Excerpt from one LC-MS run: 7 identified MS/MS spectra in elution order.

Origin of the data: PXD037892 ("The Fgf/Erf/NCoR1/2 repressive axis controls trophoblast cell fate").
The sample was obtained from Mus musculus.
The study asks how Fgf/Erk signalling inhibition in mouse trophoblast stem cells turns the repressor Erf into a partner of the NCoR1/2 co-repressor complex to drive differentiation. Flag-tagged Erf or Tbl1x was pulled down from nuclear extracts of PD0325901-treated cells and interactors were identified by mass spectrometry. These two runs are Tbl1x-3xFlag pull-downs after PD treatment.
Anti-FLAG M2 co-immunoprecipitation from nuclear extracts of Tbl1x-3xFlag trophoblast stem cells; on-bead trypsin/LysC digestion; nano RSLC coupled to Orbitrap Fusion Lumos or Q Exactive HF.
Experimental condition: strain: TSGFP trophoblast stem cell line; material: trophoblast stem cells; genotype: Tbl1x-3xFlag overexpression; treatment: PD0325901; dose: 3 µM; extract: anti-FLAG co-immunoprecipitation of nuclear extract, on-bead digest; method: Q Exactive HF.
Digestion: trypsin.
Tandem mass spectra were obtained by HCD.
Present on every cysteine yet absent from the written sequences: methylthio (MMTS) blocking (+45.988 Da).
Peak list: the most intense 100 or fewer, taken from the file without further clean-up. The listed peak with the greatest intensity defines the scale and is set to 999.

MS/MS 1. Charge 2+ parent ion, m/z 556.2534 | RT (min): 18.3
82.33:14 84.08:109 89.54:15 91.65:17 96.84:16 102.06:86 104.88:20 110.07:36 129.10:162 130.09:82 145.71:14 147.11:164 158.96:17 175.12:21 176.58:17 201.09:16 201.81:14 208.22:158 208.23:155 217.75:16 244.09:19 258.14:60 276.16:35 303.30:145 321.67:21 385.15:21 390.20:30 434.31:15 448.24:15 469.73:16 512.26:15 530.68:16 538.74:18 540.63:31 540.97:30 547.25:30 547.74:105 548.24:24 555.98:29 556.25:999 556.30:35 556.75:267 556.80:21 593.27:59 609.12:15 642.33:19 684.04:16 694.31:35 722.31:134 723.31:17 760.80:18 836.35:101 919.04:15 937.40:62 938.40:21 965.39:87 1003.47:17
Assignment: RDSFSENEK
Reliability: 95%
Elemental formula: C45H70N14O19 | Theoretical neutral mass: 1110.4942 Da | Bond coverage: 4 of 8 | Precursor neutral mass: 1110.492 Da | Residues whose order the peaks leave open: R1-S5
Fragment ions: imm. K-NH3 (84.08) | imm. E (102.06) | y1-H2O (129.10) | y1-NH3 (130.09) | y1 (147.11) | EN internal (244.09) | y2-H2O (258.14) | y2 (276.16) | y3 (390.20) | prec-H2O++ (547.25) | prec-NH3++ (547.74) | prec-NH3++ 13C (548.24) | prec++ (556.25) | prec++ 13C (556.75) | b5 (593.27) | a6 (694.31) | b6 (722.31) | b6 13C (723.31) | b7 (836.35) | a8 (937.40) | a8 13C (938.40) | b8 (965.39)

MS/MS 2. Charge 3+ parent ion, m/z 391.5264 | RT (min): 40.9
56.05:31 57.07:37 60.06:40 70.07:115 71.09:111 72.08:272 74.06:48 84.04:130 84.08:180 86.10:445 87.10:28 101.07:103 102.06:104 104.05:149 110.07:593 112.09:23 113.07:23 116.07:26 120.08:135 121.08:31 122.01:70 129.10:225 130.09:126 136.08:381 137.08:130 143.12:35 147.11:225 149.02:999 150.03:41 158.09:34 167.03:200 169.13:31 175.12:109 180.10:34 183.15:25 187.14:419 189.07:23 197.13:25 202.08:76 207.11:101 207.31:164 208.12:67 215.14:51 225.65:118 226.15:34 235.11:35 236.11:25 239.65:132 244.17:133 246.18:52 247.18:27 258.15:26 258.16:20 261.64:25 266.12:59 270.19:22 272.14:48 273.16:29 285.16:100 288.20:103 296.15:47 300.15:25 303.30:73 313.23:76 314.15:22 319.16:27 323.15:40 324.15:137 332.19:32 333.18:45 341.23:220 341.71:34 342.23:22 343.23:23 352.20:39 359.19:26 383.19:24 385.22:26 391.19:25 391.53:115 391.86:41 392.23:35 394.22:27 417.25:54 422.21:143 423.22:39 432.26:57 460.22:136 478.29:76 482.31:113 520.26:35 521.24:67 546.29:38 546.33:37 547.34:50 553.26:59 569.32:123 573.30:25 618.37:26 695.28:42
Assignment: RLAHCEELR
Reliability: 99%
Elemental formula: C47H81N17O14S2 | Theoretical neutral mass: 1171.5590 Da | Bond coverage: 7 of 8 | Precursor neutral mass: 1171.557 Da | Residues whose order the peaks leave open: R1-L2
Fragment ions: imm. E-H2O (84.04) | imm. L/I (86.10) | imm. L/I 13C (87.10) | imm. E (102.06) | imm. H (110.07) | imm. R-NH3 (112.09) | y1-NH3 (158.09) | y1 (175.12) | b4++ (239.65) | b2 (270.19) | y2 (288.20) | a3 (313.23) | b5++ (314.15) | b3 (341.23) | b3 13C (342.23) | prec+++ (391.53) | prec+++ 13C (391.86) | y3 (417.25) | b4 (478.29) | y4 (546.29) | y5 (695.28)

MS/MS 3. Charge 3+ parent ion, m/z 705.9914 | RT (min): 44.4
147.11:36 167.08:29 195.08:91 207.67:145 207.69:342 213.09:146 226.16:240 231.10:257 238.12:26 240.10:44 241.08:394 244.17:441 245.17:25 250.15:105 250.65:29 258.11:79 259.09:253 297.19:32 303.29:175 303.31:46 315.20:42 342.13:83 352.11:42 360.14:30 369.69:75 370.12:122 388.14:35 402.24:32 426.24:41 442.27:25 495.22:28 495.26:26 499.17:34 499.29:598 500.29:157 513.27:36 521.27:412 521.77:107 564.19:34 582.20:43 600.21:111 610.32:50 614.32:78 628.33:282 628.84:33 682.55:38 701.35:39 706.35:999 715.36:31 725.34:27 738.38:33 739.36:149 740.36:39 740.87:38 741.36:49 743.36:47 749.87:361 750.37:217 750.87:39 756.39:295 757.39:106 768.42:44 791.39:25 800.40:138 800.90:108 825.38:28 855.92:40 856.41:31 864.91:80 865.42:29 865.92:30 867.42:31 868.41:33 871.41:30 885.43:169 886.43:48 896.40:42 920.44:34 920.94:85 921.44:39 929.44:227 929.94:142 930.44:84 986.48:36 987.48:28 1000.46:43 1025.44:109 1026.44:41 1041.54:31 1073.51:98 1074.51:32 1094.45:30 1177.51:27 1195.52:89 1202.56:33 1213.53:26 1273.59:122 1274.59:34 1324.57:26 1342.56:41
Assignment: EEEETPKAESTEQEPSAPK
Reliability: 99%
Elemental formula: C87H138N22O39 | Theoretical neutral mass: 2114.9492 Da | Bond coverage: 17 of 18 | Precursor neutral mass: 2114.952 Da | Residues whose order the peaks leave open: none
Fragment ions: y1 (147.11) | y2-H2O (226.16) | a2 (231.10) | EQ-H2O internal (240.10) | b2-H2O (241.08) | y2 (244.17) | y2 13C (245.17) | y5++ (250.15) | y5++ 13C (250.65) | EQ internal (258.11) | b2 (259.09) | y3-H2O (297.19) | y3 (315.20) | a3 (360.14) | y7-H2O++ (369.69) | b3-H2O (370.12) | b3 (388.14) | y4 (402.24) | PKAE internal (426.24) | b4-H2O (499.17) | y5 (499.29) | y5 13C (500.29) | PKAES internal (513.27) | b5-H2O (600.21) | y6-H2O (610.32) | PKAEST internal (614.32) | y6 (628.33) | y13++ (701.35) | y7-H2O (738.38) | y7-NH3 (739.36) | y7-NH3 13C (740.36) | y14-NH3++ (741.36) | y14++ (749.87) | y14++ 13C (750.37) | y14++ 13C2 (750.87) | y7 (756.39) | y7 13C (757.39) | y15-H2O++ (791.39) | y15++ (800.40) | y15++ 13C (800.90) | y16-H2O++ (855.92) | y16-H2O++ 13C (856.41) | y16++ (864.91) | y16++ 13C (865.42) | y16++ 13C2 (865.92) | y8-H2O (867.42) | y8-NH3 (868.41) | y8 (885.43) | y8 13C (886.43) | b8-H2O (896.40) | y17-H2O++ (920.44) | y17-NH3++ (920.94) | y17-NH3++ 13C (921.44) | y17++ (929.44) | y17++ 13C (929.94) | y17++ 13C2 (930.44) | y9 (986.48) | y9 13C (987.48) | b9-H2O (1025.44) | b9-H2O 13C (1026.44) | y10 (1073.51) | y10 13C (1074.51) | y11 (1202.56) | b11-H2O (1213.53) | y12 (1273.59) | y12 13C (1274.59) | b12-H2O (1342.56)

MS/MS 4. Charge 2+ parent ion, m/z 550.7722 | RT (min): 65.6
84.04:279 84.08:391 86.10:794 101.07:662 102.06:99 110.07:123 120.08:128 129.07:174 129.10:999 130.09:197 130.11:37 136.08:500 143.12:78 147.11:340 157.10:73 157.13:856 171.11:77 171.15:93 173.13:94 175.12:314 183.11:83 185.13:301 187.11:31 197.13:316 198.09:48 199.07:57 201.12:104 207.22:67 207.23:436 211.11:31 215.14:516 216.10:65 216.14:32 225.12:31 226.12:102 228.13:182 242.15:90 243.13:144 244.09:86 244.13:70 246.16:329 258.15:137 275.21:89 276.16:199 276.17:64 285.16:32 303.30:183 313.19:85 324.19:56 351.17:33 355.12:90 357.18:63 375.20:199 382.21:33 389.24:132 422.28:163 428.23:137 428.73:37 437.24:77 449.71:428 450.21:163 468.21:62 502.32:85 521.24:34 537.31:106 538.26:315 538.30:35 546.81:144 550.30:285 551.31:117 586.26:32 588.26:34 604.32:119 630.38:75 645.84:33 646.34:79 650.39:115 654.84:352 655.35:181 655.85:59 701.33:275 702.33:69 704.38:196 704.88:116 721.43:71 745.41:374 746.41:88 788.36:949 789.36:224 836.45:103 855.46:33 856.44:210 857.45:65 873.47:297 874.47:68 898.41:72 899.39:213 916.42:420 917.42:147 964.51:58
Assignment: ALQSYYEAR
Reliability: 99%
Elemental formula: C49H73N13O16 | Theoretical neutral mass: 1099.5298 Da | Bond coverage: 7 of 8 | Precursor neutral mass: 1099.530 Da | Residues whose order the peaks leave open: A1-L2
Fragment ions: imm. E-H2O (84.04) | imm. L/I (86.10) | imm. Q (101.07) | imm. E (102.06) | imm. Y (136.08) | a2 (157.13) | y1 (175.12) | b2 (185.13) | y2 (246.16) | b3 (313.19) | y5++ (351.17) | y3 (375.20) | b4-H2O (382.21) | y7-H2O++ (449.71) | y7-H2O++ 13C (450.21) | y4-NH3 (521.24) | y4 (538.26) | y5 (701.33) | y5 13C (702.33) | y6 (788.36) | y6 13C (789.36) | y7-H2O (898.41) | y7-NH3 (899.39) | y7 (916.42) | y7 13C (917.42)

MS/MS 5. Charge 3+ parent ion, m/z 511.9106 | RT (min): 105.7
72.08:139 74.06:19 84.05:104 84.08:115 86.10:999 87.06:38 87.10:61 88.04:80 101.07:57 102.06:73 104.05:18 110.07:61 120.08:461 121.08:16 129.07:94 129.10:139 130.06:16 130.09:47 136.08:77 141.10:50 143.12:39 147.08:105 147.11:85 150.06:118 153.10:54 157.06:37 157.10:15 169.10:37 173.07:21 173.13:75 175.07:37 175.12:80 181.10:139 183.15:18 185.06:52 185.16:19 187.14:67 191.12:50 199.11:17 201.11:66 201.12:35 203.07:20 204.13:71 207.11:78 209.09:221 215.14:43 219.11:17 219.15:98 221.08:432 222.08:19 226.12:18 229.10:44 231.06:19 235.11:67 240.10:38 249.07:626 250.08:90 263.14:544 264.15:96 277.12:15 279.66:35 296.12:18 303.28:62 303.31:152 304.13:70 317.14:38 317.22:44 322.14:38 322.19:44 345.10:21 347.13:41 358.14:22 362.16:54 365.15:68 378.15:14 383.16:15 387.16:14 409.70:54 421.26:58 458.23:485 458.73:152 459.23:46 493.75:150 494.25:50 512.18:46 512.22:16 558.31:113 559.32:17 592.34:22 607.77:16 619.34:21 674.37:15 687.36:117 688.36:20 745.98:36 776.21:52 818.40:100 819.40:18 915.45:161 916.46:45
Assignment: EPSSFAPMEHVFR
Reliability: 99%
Elemental formula: C69H100N18O20S | Theoretical neutral mass: 1532.7082 Da | Bond coverage: 8 of 12 | Precursor neutral mass: 1532.710 Da | Residues whose order the peaks leave open: E1-F5
Fragment ions: imm. V (72.08) | imm. E-H2O (84.05) | a1 (102.06) | imm. M (104.05) | imm. H (110.07) | imm. F (120.08) | imm. F 13C (121.08) | y1 (175.12) | a2 (199.11) | b2-H2O (209.09) | y4++ (279.66) | b3-H2O (296.12) | SSF-H2O internal (304.13) | SSF internal (322.14) | y2 (322.19) | PME internal (358.14) | b4-H2O (383.16) | y6++ (409.70) | y3 (421.26) | y7++ (458.23) | y7++ 13C (458.73) | y7++ 13C2 (459.23) | y8++ (493.75) | y8++ 13C (494.25) | y4 (558.31) | y4 13C (559.32) | y5 (687.36) | y5 13C (688.36) | y6 (818.40) | y6 13C (819.40) | y7 (915.45) | y7 13C (916.46)

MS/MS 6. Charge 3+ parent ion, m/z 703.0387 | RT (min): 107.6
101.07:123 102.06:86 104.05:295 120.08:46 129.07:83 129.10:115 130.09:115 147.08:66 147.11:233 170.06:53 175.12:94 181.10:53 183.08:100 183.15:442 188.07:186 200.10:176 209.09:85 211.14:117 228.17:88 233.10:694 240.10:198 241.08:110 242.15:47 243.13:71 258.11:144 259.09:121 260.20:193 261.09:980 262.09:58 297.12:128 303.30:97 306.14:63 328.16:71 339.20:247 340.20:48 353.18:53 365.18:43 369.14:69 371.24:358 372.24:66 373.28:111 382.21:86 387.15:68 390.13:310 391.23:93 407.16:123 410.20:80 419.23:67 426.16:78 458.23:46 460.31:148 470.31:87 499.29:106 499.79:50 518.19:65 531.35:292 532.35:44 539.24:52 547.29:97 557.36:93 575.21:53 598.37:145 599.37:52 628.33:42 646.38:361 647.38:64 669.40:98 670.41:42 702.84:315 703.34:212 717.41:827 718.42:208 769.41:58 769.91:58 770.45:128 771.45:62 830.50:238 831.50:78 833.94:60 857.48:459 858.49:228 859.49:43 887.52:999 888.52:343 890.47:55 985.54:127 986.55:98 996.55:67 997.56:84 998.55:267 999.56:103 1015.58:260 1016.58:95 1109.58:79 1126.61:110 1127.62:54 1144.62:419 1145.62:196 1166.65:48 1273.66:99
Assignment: AQQLELEEGLSSHQPSLIK
Reliability: 90%
Elemental formula: C91H151N25O32 | Theoretical neutral mass: 2106.0957 Da | Bond coverage: 11 of 18 | Precursor neutral mass: 2106.094 Da | Residues whose order the peaks leave open: A1-Q2, L6-E8, G9-L10, S11-Q14
Fragment ions: imm. Q (101.07) | imm. E (102.06) | y1-H2O (129.10) | y1-NH3 (130.09) | y1 (147.11) | b2-NH3 (183.08) | b2 (200.10) | y2 (260.20) | b3 (328.16) | y3 (373.28) | y4 (460.31) | y5 (557.36) | y14++ (769.41) | y14++ 13C (769.91) | y15++ (833.94) | y16++ (890.47) | y9 (996.55) | y11 (1166.65)

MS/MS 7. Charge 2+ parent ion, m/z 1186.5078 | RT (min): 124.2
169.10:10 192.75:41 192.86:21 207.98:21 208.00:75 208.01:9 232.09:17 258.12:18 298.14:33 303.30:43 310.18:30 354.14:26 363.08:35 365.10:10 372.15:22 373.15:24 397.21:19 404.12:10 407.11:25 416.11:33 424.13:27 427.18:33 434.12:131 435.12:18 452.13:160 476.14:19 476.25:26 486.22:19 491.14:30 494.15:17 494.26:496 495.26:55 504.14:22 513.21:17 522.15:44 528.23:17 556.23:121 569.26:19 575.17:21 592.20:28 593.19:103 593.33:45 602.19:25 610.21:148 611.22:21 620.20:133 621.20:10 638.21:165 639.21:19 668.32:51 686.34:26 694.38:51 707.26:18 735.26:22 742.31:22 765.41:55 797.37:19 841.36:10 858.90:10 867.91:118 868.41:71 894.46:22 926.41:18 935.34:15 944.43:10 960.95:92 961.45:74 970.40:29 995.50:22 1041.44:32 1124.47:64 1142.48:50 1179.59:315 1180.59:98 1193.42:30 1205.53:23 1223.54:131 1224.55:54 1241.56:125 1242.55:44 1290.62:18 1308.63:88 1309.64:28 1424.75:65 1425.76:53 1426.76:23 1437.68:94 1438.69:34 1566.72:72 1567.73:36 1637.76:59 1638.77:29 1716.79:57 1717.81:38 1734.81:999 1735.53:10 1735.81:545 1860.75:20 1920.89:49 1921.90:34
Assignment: SGSCAWPAEEEPSTEATVPSYK
Reliability: 99%
Elemental formula: C101H150N24O38S2 | Theoretical neutral mass: 2370.9984 Da | Bond coverage: 16 of 21 | Precursor neutral mass: 2371.001 Da | Residues whose order the peaks leave open: S1-S3, C4-A5, P12-S13, Y21-K22
Fragment ions: PA internal (169.10) | b3 (232.09) | AW internal (258.12) | PAE internal (298.14) | y2 (310.18) | b4-H2O (363.08) | GSCA internal (365.10) | y3 (397.21) | a5 (424.13) | PAEE internal (427.18) | b5-H2O (434.12) | b5-H2O 13C (435.12) | b5 (452.13) | y4-H2O (476.25) | PSTEA internal (486.22) | SCAW internal (494.15) | y4 (494.26) | y4 13C (495.26) | PAEEE internal (556.23) | y5 (593.33) | a6 (610.21) | a6 13C (611.22) | b6-H2O (620.20) | b6-H2O 13C (621.20) | b6 (638.21) | b6 13C (639.21) | y6 (694.38) | a7 (707.26) | b7 (735.26) | y7 (765.41) | y16-H2O++ (858.90) | y16++ (867.91) | y16++ 13C (868.41) | y8 (894.46) | b9 (935.34) | y17++ (960.95) | y17++ 13C (961.45) | y9 (995.50) | y11 (1179.59) | y11 13C (1180.59) | b11 (1193.42) | y12-H2O (1290.62) | y12 (1308.63) | y12 13C (1309.64) | y13 (1437.68) | y13 13C (1438.69) | y14 (1566.72) | y14 13C (1567.73) | y15 (1637.76) | y15 13C (1638.77) | y16-H2O (1716.79) | y16-H2O 13C (1717.81) | y16 (1734.81) | y16 13C (1735.81) | b18-H2O (1860.75) | y17 (1920.89) | y17 13C (1921.90)